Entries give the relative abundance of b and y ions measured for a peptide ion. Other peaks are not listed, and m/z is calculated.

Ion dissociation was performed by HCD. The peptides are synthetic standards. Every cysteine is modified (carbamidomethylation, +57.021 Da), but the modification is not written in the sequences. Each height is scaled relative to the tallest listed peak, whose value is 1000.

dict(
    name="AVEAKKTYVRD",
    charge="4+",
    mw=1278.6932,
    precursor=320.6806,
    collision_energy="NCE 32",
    mz_array=[290.146, 389.214, 391.214, 552.278, 555.301, 653.325, 781.420, 909.515],
    intensity_array=[203, 307, 69, 429, 132, 1000, 710, 80],
    ion=["y2+", "y3+", "y6++", "y4+", "y9++", "y5+", "y6+", "y7+"]
)

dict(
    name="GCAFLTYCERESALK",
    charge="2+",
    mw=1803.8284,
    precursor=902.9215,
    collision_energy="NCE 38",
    mz_array=[147.113, 218.059, 260.197, 289.096, 331.234, 418.266, 436.165, 547.309, 578.277, 703.410, 758.877, 832.452, 992.483, 1155.546, 1256.594, 1369.678, 1516.746, 1545.646, 1587.784],
    intensity_array=[207, 623, 127, 1000, 50, 70, 93, 43, 36, 84, 27, 60, 245, 403, 759, 409, 194, 36, 84],
    ion=["y1+", "b2+", "y2+", "b3+", "y3+", "y4+", "b4+", "y5+", "y9++", "y6+", "y12++", "y7+", "y8+", "y9+", "y10+", "y11+", "y12+", "b13+", "y13+"]
)

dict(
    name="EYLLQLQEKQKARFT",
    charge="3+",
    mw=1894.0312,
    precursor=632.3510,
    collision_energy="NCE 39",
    mz_array=[120.066, 267.134, 293.113, 406.197, 423.235, 439.764, 494.272, 504.285, 519.281, 568.315, 622.367, 624.857, 688.886, 736.909, 745.428, 750.426, 801.970, 878.521, 888.494, 1007.563, 1017.525, 1135.622, 1248.706, 1376.765],
    intensity_array=[221, 50, 1000, 183, 310, 202, 673, 147, 59, 159, 763, 653, 315, 75, 418, 805, 137, 808, 90, 745, 55, 690, 431, 86],
    ion=["y1+", "y2+", "b2+", "b3+", "y3+", "y7++", "y4+", "y8++", "b4+", "y9++", "y5+", "y10++", "y11++", "b12++", "y12++", "y6+", "y13++", "y7+", "b14++", "y8+", "b8+", "y9+", "y10+", "y11+"]
)

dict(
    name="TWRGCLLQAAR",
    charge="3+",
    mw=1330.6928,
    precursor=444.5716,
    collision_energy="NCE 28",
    mz_array=[175.119, 223.130, 246.156, 279.672, 288.134, 317.193, 331.147, 387.689, 444.231, 444.235, 445.252, 501.257, 522.790, 558.336, 615.830, 661.287, 671.420, 774.372, 887.456, 888.472, 1015.514],
    intensity_array=[110, 17, 58, 31, 22, 311, 71, 76, 68, 68, 1000, 11, 119, 239, 139, 215, 31, 459, 97, 50, 3],
    ion=["y1+", "y4++", "y2+", "y5++", "b2+", "y3+", "b5++", "b6++", "b7++", "b3+", "y4+", "b4+", "y9++", "y5+", "y10++", "b5+", "y6+", "b6+", "b7+", "y8+", "b8+"]
)

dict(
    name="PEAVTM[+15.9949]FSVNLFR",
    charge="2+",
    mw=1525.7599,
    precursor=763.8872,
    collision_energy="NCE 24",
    mz_array=[175.119, 227.103, 298.140, 322.187, 397.208, 435.271, 498.256, 549.314, 565.787, 615.321, 645.291, 648.383, 650.840, 735.415, 882.483, 1029.519, 1130.566, 1229.635, 1300.672],
    intensity_array=[171, 570, 823, 164, 707, 111, 153, 224, 96, 104, 98, 195, 101, 383, 478, 287, 1000, 249, 326],
    ion=["y1+", "b2+", "b3+", "y2+", "b4+", "y3+", "b5+", "y4+", "y9++", "y10++", "b6+", "y5+", "y11++", "y6+", "y7+", "y8+", "y9+", "y10+", "y11+"]
)

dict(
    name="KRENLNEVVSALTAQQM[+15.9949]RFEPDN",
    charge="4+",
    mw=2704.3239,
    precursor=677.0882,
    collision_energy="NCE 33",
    mz_array=[133.061, 248.088, 285.203, 321.190, 345.140, 378.212, 414.246, 442.733, 474.183, 485.604, 492.267, 509.283, 528.289, 541.801, 585.317, 620.836, 641.373, 677.378, 695.701, 727.902, 755.416, 763.420, 777.353, 827.450, 884.458, 891.479, 924.388, 983.527, 1052.447, 1082.595, 1169.627, 1240.664],
    intensity_array=[353, 194, 7, 7, 1000, 26, 13, 218, 13, 31, 372, 5, 46, 149, 116, 252, 30, 178, 11, 64, 37, 30, 25, 16, 71, 7, 25, 74, 26, 40, 9, 24],
    ion=["y1+", "y2+", "b2+", "b5++", "y3+", "b6++", "b3+", "b7++", "y4+", "b13+++", "b8++", "b14+++", "b4+", "b9++", "b10++", "b11++", "b5+", "b12++", "b18+++", "b13++", "b6+", "b14++", "y6+", "b15++", "b7+", "b16++", "y7+", "b8+", "y8+", "b9+", "b10+", "b11+"]
)

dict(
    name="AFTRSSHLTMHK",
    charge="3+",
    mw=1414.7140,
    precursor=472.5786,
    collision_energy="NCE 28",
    mz_array=[147.113, 219.113, 284.172, 315.176, 383.705, 394.196, 415.212, 450.738, 470.737, 476.262, 501.262, 516.260, 548.788, 563.294, 566.782, 599.311, 629.344, 635.311, 650.326, 672.846, 766.403, 787.385, 900.469, 1001.516, 1132.557],
    intensity_array=[429, 146, 230, 81, 128, 1000, 134, 405, 25, 33, 489, 709, 47, 38, 175, 901, 640, 393, 341, 367, 28, 520, 63, 74, 291],
    ion=["y1+", "b2+", "y2+", "y5++", "y6++", "b7++", "y3+", "b8++", "y8++", "b4+", "b9++", "y4+", "y9++", "b5+", "b10++", "y10++", "y5+", "b11++", "b6+", "y11++", "y6+", "b7+", "b8+", "b9+", "b10+"]
)

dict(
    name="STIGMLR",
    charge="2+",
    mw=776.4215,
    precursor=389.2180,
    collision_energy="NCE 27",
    mz_array=[175.119, 189.087, 288.203, 295.178, 359.193, 419.243, 476.265, 589.349, 690.397],
    intensity_array=[93, 198, 33, 60, 4, 72, 1000, 781, 25],
    ion=["y1+", "b2+", "y2+", "y5++", "b4+", "y3+", "y4+", "y5+", "y6+"]
)

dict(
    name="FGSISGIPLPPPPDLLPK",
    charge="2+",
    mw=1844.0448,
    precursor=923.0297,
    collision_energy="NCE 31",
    mz_array=[147.113, 205.097, 244.166, 292.129, 357.250, 405.213, 470.334, 487.289, 492.245, 549.267, 662.351, 759.404, 779.466, 872.488, 876.519, 973.572, 1086.656, 1183.708, 1353.814, 1440.846],
    intensity_array=[15, 21, 57, 62, 14, 28, 32, 160, 12, 112, 82, 21, 91, 44, 156, 1000, 37, 957, 36, 28],
    ion=["y1+", "b2+", "y2+", "b3+", "y3+", "b4+", "y4+", "y9++", "b5+", "b6+", "b7+", "b8+", "y7+", "b9+", "y8+", "y9+", "y10+", "y11+", "y13+", "y14+"]
)

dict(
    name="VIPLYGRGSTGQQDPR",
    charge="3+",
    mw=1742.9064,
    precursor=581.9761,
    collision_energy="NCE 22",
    mz_array=[213.160, 272.172, 310.213, 423.297, 515.257, 579.784, 661.316, 717.858, 736.878, 766.384],
    intensity_array=[152, 340, 2, 2, 3, 21, 81, 22, 3, 1000],
    ion=["b2+", "y2+", "b3+", "b4+", "y4+", "y11++", "y12++", "y13++", "b14++", "y14++"]
)

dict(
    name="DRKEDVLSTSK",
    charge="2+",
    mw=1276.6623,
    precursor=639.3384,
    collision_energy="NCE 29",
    mz_array=[147.113, 234.145, 335.193, 422.225, 535.309, 566.286, 581.825, 634.377, 644.300, 856.452, 943.484, 1006.542, 1044.532, 1131.564],
    intensity_array=[351, 365, 216, 310, 81, 117, 1000, 337, 360, 297, 212, 89, 117, 126],
    ion=["y1+", "y2+", "y3+", "y4+", "y5+", "b10++", "y10++", "y6+", "b5+", "b7+", "b8+", "y9+", "b9+", "b10+"]
)